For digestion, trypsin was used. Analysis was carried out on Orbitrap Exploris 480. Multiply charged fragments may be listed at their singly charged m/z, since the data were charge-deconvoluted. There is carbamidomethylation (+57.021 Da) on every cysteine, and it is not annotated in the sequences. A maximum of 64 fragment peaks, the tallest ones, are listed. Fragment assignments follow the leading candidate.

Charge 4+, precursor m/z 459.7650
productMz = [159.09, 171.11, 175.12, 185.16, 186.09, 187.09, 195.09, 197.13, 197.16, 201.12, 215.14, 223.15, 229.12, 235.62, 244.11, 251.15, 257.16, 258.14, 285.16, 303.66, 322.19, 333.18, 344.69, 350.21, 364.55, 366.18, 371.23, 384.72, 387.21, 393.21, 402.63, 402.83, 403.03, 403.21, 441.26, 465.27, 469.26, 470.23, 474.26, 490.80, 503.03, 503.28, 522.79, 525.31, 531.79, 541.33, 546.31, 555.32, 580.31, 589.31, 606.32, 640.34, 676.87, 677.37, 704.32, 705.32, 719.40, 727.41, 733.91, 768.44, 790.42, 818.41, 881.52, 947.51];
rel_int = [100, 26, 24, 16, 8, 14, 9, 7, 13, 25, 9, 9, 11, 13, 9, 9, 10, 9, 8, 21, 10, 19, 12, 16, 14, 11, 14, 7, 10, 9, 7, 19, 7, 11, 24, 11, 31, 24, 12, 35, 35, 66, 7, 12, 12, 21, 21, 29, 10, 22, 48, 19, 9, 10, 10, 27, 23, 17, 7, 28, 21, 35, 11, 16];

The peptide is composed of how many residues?
The peptide has 15 residues.

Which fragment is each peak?
mz,ion
525.31,y4
640.34,y5
768.44,y6
384.72,y6 2+
881.52,y7
441.26,y7 2+
490.80,y8 2+
555.32,y9 2+
676.87,y11 2+
371.23,b3
541.33,b5
727.41,b6
257.16,y2-H2O
258.14,y2-NH3
546.31,y9-H2O 2+
469.26,b8-H2O 2+
366.18,internal DHL
159.09,imm W
677.37,y11 2+ M+1

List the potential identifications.
1) KIELGWEVIKDHLQK (prob. 0.99)